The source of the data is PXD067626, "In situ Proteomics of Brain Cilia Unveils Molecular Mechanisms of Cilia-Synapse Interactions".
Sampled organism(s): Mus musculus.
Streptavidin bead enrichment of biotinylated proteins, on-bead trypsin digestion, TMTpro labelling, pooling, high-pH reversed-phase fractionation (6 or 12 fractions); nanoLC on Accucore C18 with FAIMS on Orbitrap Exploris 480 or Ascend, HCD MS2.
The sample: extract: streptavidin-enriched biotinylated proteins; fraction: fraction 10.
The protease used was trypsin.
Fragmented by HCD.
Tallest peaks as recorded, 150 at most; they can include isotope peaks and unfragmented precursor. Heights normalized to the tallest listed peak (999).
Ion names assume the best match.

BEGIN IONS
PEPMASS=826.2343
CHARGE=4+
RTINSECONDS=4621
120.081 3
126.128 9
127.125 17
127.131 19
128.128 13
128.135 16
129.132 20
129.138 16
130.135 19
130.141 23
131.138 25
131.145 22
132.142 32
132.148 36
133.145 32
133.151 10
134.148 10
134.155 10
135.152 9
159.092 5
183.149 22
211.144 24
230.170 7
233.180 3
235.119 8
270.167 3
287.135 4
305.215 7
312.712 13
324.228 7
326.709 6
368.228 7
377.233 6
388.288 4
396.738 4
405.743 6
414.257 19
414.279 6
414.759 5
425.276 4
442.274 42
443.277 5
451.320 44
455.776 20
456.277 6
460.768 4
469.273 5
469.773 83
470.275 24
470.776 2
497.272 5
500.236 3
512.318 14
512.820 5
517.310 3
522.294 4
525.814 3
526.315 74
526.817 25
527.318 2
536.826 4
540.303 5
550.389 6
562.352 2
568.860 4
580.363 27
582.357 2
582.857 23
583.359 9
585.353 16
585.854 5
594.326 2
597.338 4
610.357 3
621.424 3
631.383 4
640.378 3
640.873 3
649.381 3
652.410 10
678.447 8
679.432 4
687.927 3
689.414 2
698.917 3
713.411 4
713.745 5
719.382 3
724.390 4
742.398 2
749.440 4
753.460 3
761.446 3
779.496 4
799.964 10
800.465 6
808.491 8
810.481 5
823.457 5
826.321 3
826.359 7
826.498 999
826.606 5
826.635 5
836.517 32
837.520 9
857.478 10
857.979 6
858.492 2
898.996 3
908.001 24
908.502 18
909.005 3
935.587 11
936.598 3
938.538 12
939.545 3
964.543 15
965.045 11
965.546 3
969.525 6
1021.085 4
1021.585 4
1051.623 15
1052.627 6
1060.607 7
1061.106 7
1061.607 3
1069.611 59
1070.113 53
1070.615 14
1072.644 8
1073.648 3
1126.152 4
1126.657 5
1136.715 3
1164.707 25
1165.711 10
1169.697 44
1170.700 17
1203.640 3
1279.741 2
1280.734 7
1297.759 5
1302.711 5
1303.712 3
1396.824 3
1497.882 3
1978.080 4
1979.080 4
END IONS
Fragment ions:
451.320 → y1
550.389 → y2
621.424 → y3
678.447 → y4
779.496 → y5
836.517 → y6
935.587 → y7
1072.644 → y8
536.826 → y8^2
1169.697 → y9
585.353 → y9^2
1297.759 → y10
649.381 → y10^2
1396.824 → y11
698.917 → y11^2
1497.882 → y12
749.440 → y12^2
799.964 → y13^2
857.478 → y14^2
908.001 → y15^2
964.543 → y16^2
1021.085 → y17^2
1069.611 → y18^2
713.411 → y18^3
1126.152 → y19^2
442.274 → b1
270.167 → b2^2
652.410 → b3
326.709 → b3^2
753.460 → b4
377.233 → b4^2
810.481 → b5
405.743 → b5^2
938.538 → b6
469.773 → b6^2
1051.623 → b7
526.315 → b7^2
1164.707 → b8
582.857 → b8^2
631.383 → b9^2
687.927 → b10^2
1279.741 → y10-H2O
1280.734 → y10-NH3
640.378 → y10-H2O^2
640.873 → y10-NH3^2
898.996 → y15-H2O^2
1060.607 → y18-H2O^2
368.228 → b4-H2O^2
396.738 → b5-H2O^2
460.768 → b6-H2O^2
517.310 → b7-H2O^2
414.279 → a1
1136.715 → a8
183.149 → PL-CO internal
211.144 → PL internal
235.119 → PH internal
287.135 → TGQ internal
324.228 → LLP internal
425.276 → PLIT internal
497.272 → PLTGQ internal
540.303 → PLITD internal
610.357 → PLTGQL internal
305.215 → cleaved tag
126.128 → tag reporter
127.125 → tag reporter
127.131 → tag reporter
128.128 → tag reporter
128.135 → tag reporter
129.132 → tag reporter
129.138 → tag reporter
130.135 → tag reporter
130.141 → tag reporter
131.138 → tag reporter
131.145 → tag reporter
132.142 → tag reporter
132.148 → tag reporter
133.145 → tag reporter
133.151 → tag reporter
134.148 → tag reporter
134.155 → tag reporter
135.152 → tag reporter
443.277 → b1 isotope
470.275 → b6^2 isotope
470.776 → b6^2 2nd isotope
526.817 → b7^2 isotope
527.318 → b7^2 2nd isotope
583.359 → b8^2 isotope
585.854 → y9^2 isotope
713.745 → y18^3 isotope
800.465 → y13^2 isotope
837.520 → y6 isotope
857.979 → y14^2 isotope
908.502 → y15^2 isotope
909.005 → y15^2 2nd isotope
936.598 → y7 isotope
939.545 → b6 isotope
965.045 → y16^2 isotope
965.546 → y16^2 2nd isotope
1021.585 → y17^2 isotope
1052.627 → b7 isotope
1061.106 → y18-H2O^2 isotope
1061.607 → y18-H2O^2 2nd isotope
1070.113 → y18^2 isotope
1070.615 → y18^2 2nd isotope
1073.648 → y8 isotope
1126.657 → y19^2 isotope
1165.711 → b8 isotope
1170.700 → y9 isotope
Matches: {"[+304.2071]-HPLTGQLLPLITDTTVQPHVGTGAVK[+304.2071]": "99%"}
Intensity explained: 53%
Bonds covered: 25 of 25
Source protein: Valine--tRNA ligase, mitochondrial (Vars2, Q3U2A8)
Position in protein: 367-392
Taxon: Mus musculus
Measured neutral mass: 3300.908 Da